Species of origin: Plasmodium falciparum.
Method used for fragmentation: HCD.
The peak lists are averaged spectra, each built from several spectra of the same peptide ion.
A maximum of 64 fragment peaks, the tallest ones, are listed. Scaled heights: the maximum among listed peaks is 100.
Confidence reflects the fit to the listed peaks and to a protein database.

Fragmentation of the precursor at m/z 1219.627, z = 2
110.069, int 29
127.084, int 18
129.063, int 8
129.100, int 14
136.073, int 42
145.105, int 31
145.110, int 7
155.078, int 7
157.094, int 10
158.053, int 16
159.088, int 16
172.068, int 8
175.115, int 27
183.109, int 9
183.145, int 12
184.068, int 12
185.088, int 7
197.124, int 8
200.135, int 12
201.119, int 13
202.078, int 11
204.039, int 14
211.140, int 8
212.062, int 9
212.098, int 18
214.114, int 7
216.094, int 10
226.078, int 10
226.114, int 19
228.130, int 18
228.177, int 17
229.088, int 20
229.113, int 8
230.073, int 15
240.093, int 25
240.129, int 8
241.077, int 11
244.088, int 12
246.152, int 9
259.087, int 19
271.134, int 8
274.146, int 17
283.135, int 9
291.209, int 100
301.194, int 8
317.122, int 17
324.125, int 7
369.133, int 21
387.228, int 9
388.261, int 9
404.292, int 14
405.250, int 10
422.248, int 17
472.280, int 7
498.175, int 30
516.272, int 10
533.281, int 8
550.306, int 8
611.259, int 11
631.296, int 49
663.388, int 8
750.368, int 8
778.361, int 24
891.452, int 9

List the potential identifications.
[+144.1021]-ELEDFILSNNLNNDIQMK[+144.1021] - very high, 99%

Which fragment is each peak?
tag ion (145.105); a1+ (246.152); b1+ (274.146); y1+ (291.209); b2+ (387.228); y2+ (422.248); b3+ (516.272); y3-NH3+ (533.281); y3+ (550.306); b4+ (631.296); y4+ (663.388); a5+ (750.368); b5+ (778.361); b6+ (891.452)

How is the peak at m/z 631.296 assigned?
The identity of the m/z 631.296 peak is b4+: the first 4 residues (ELED), charge 1+.

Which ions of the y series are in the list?
y1, y2, y3 and y4.

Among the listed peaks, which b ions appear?
b1, b2, b3, b4, b5 and b6.